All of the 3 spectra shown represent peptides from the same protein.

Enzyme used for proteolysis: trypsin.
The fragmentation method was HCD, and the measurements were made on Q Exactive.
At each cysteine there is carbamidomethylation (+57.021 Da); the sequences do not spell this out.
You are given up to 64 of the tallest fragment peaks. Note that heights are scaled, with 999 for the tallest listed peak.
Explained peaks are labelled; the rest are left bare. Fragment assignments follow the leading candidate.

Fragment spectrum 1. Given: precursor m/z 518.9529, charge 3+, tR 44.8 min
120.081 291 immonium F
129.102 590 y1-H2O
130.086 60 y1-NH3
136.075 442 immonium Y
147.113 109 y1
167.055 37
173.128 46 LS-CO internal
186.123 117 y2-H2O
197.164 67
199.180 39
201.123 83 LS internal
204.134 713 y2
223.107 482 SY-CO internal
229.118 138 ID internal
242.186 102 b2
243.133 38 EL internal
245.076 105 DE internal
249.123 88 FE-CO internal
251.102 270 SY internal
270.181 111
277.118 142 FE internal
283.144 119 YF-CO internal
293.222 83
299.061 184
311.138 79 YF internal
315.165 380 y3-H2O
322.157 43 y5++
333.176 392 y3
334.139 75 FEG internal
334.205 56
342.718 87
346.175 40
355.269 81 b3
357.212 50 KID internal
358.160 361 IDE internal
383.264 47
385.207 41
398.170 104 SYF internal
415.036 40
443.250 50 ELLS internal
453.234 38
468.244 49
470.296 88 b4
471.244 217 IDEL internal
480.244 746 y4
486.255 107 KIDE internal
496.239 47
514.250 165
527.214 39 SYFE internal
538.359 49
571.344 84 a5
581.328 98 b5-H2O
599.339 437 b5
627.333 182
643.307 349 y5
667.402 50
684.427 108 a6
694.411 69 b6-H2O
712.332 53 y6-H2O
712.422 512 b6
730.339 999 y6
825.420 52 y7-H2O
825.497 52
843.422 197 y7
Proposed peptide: IKIDELLSYFEGK
Estimated confidence: 0.99
Could also be: n/a

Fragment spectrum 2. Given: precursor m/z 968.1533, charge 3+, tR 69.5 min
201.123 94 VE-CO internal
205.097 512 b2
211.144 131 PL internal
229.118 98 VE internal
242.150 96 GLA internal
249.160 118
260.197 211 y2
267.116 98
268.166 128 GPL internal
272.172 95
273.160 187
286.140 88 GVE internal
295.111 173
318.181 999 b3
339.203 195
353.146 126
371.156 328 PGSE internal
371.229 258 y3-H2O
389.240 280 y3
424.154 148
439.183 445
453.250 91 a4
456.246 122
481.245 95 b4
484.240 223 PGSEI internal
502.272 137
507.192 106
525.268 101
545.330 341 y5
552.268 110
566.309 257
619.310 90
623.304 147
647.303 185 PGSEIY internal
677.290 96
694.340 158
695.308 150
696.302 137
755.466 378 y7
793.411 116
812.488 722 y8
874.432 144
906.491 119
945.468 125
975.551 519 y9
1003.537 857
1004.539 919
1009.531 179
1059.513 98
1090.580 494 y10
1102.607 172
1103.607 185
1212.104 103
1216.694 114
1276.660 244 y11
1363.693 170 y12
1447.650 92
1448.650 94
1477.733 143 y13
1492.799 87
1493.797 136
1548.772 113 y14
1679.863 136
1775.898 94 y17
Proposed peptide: GFIYPGSEIYGGLANSWDYGPLGVELK
Estimated confidence: 0.99
Could also be: n/a

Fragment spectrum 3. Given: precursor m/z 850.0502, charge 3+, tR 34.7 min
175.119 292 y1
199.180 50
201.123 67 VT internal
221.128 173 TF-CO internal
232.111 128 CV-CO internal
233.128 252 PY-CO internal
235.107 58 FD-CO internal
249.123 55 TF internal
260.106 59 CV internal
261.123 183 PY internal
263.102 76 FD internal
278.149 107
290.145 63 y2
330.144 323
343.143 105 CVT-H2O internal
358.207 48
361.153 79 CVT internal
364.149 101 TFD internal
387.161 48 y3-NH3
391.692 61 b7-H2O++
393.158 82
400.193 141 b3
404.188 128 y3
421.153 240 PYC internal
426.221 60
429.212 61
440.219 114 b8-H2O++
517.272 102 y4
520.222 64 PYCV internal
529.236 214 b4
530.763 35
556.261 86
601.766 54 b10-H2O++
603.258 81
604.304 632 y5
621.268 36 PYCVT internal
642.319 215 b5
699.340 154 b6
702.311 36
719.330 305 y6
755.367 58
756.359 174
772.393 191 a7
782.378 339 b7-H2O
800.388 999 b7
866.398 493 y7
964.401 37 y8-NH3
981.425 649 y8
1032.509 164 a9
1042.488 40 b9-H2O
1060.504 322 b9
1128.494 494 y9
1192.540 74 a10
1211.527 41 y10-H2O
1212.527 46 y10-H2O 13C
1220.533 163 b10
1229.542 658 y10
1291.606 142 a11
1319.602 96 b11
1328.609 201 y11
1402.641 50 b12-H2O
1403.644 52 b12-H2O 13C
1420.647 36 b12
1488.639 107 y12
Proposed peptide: RQDEIGTPYCVTFDFDSLNDR
Estimated confidence: 0.99
Could also be: n/a

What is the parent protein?
Glycine--tRNA ligase (glyQS, A3DF15, Acetivibrio thermocellus).

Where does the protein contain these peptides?
GFIYPGSEIYGGLANSWDYGPLGVELK (18-44), RQDEIGTPYCVTFDFDSLNDR (412-432), IKIDELLSYFEGK (447-459).

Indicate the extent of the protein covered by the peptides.
Coverage: 61 of 462 residues, 13%.